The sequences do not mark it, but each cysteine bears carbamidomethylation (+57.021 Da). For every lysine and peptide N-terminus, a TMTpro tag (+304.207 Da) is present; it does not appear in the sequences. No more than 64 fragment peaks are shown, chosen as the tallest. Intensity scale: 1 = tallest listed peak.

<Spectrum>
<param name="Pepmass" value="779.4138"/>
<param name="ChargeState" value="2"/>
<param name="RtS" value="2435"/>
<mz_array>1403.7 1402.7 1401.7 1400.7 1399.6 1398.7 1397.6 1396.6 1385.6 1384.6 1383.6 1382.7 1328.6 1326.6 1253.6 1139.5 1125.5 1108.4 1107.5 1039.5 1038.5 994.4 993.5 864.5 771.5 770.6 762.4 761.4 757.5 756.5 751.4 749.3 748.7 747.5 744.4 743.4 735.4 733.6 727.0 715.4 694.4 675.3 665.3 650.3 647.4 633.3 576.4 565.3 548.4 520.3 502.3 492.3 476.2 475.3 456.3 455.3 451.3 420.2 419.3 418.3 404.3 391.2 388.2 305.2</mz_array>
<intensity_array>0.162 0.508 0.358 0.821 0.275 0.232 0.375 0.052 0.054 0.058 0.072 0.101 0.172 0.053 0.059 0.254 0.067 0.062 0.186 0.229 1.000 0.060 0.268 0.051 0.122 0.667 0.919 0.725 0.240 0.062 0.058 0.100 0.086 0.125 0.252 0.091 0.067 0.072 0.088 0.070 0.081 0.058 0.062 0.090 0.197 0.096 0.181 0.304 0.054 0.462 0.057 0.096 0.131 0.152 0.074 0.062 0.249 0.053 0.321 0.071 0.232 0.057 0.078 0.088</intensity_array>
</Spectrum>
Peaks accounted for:
y6	1038.5
parent-18^2	770.6
b2	520.3
b1	419.3
y2	565.3
b6	993.5
y7	1139.5
y1	451.3
y6 isotope	1039.5
b7	1107.5
a2	492.3
y3	694.4
b7 isotope	1108.4
b6 isotope	994.4
b2-18	502.3
y2-17	548.4
b1 isotope	420.2
b5	864.5
Top candidate: NTPCSENK
Certainty: 0.99
Modified residues: only the fixed ones
Observed mass: 1556.813 Da

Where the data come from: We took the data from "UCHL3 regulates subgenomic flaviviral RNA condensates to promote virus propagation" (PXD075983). Sample species: Homo sapiens. Digest: trypsin. The peptide ions were fragmented by CID; the mass spectrometer was Q Exactive HF. The fragment scans are low resolution (about ±0.5 m/z).